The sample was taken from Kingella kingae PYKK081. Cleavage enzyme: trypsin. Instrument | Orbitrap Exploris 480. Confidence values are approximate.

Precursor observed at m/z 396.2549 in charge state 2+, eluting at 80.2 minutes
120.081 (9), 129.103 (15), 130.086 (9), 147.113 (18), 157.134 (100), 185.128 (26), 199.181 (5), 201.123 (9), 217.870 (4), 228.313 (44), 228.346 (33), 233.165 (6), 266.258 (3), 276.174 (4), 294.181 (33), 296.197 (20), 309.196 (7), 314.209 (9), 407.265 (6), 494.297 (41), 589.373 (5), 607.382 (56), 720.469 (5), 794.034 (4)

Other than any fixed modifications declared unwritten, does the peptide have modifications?
Negative.

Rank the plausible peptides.
ALLSLFK
Match confidence: high, 99%

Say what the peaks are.
ion	m/z
imm. F	120.08
y1-18	129.10
y1-17	130.09
y1	147.11
a2	157.13
b2	185.13
int(LS)	201.12
y2	294.18
int(LLS-18)	296.20
int(LLS)	314.21
y3	407.27
y4	494.30
y5-18	589.37
y5	607.38
y6	720.47

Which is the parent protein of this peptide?
Large ribosomal subunit protein uL5 (rplE, A0AAX2J1D0), residues 168 to 174.

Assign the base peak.
m/z: 157.134 | Ion: a2 | Description: the first 2 residues (AL), charge 1+, minus CO

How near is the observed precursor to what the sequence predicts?
Error in ppm: 0.0 (calculated m/z 396.2549).

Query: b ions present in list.
b2.